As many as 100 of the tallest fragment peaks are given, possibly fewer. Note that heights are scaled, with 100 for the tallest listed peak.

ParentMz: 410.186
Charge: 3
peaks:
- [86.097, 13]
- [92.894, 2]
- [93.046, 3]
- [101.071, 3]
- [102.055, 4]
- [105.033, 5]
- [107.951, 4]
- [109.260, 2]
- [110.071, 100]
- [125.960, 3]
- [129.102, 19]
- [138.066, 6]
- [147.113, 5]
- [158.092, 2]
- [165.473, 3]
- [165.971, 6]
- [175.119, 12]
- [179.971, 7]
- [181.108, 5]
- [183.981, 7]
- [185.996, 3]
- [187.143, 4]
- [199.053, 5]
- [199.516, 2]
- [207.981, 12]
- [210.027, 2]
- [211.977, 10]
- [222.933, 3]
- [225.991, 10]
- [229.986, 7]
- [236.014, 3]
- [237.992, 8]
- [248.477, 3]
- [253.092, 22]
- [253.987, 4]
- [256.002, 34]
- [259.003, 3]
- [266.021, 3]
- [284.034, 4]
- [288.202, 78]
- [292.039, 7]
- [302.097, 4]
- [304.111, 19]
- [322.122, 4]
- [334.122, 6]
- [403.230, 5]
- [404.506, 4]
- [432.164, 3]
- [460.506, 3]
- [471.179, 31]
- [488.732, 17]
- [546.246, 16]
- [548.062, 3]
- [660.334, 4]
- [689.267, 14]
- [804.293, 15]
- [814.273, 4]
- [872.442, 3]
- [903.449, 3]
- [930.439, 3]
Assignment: HDC[Carbamidomethyl]RQEDLR - 99%
Modified residues: carbamidomethylation on C3; Explained intensity: 53%; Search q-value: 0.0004; Order not shown by the fragments: C3-R4, Q5-E6
Fragment matches: L/I immonium = 86.097, Q immonium = 101.071, E immonium = 102.055, H immonium = 110.071, y1-NH3 = 158.092, y1 = 175.119, b2 = 253.092, y2 = 288.202, y3 = 403.230, p-NH3^3 = 404.506, internal-DC[Carbamidomethyl]R = 432.164, b7^2 = 471.179, y7^2 = 488.732, y8^2 = 546.246, y5 = 660.334

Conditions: The sample analysed here came from Arabidopsis thaliana. The digestion used trypsin.